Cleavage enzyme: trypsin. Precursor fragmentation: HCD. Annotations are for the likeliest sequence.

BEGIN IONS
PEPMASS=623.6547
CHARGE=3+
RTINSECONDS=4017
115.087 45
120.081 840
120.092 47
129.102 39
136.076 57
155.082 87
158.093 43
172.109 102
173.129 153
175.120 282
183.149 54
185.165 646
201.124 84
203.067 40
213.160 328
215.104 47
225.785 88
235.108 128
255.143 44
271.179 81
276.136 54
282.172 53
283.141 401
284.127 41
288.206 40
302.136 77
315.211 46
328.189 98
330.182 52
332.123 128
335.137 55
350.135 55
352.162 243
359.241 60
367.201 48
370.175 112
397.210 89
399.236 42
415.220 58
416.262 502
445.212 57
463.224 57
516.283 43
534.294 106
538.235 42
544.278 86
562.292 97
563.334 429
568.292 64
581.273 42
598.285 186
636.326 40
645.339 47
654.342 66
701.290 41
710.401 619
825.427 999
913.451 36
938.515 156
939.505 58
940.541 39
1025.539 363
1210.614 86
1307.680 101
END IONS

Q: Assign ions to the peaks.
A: y7+ (825.427), Imm-F (120.081), a2+ (185.165), y6+ (710.401), y4+ (416.262), y5+ (563.334), PGQ internal (283.141), y9+ (1025.539), b2+ (213.160), y1+ (175.120), PGQSID internal (598.285), y8+ (938.515), SI-CO internal (173.129), DSF-H2O internal (332.123), SF internal (235.108), PGQS internal (370.175), a5+ (534.294), y12+ (1307.680), b3+ (328.189), b5+ (562.292), b4-H2O+ (397.210), PG internal (155.082), y11+ (1210.614), b5-H2O+ (544.278), SI internal (201.124), y2-NH3+ (271.179), VDS internal (302.136), y12++ (654.342), y10-H2O++ (568.292), y3+ (359.241), b4+ (415.220), DSF internal (350.135), FGA internal (276.136), y5++ (282.172), y12-H2O++ (645.339), VD internal (215.104), y1-NH3+ (158.093), y4-NH3+ (399.236), VDS-H2O internal (284.127), y2+ (288.206), DS internal (203.067), b9-H2O+ (913.451)

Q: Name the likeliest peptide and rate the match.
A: IVDSFPGQSIDFFGALR [0.99]

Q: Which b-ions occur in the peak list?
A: b2, b3, b4 and b5.

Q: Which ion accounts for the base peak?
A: Assignment for m/z 825.427: y7+, i.e. the last 7 residues (DFFGALR), charge 1+.